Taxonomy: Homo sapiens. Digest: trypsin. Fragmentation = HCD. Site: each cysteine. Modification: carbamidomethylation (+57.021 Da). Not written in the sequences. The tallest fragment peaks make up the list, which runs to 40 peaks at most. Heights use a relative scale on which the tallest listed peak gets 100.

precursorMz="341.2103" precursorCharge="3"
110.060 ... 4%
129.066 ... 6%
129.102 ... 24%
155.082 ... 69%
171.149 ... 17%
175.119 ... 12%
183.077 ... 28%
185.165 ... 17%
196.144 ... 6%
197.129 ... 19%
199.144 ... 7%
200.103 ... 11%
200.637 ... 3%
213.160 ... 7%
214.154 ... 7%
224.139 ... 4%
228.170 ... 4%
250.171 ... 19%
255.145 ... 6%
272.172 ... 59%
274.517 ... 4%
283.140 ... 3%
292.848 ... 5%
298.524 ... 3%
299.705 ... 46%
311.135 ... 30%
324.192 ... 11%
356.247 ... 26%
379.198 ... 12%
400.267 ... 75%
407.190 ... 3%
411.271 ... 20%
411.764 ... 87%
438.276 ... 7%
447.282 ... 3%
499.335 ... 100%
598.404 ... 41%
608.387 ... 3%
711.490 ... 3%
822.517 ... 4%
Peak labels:
155.08,a2
171.15,VV-CO internal
175.12,y1
183.08,b2
185.17,IV-CO internal
199.14,VV internal
200.10,AQ internal
200.64,y3++
213.16,IV internal
228.17,VK internal
250.17,y4++
255.15,y2-NH3
272.17,y2
283.14,a3
299.71,y5++
311.14,b3
356.25,y6++
400.27,y3
407.19,b4-NH3
411.76,y7-NH3++
447.28,y8-NH3++
499.34,y4
598.40,y5
711.49,y6
822.52,y7-NH3
Candidate: [Gln->pyro-Glu]-QAQIVVKPR [firm, 99%]
Molecular formula: C46H80N14O12 | Monoisotopic mass: 1020.6080 Da | Precursor error: +1.0 ppm | Backbone bonds with an ion: 7 of 8 | Protein match: Coiled-coil domain-containing protein 43 (CCDC43, Q96MW1) | Taxon: Homo sapiens | Residues whose order the peaks leave open: Q1-A2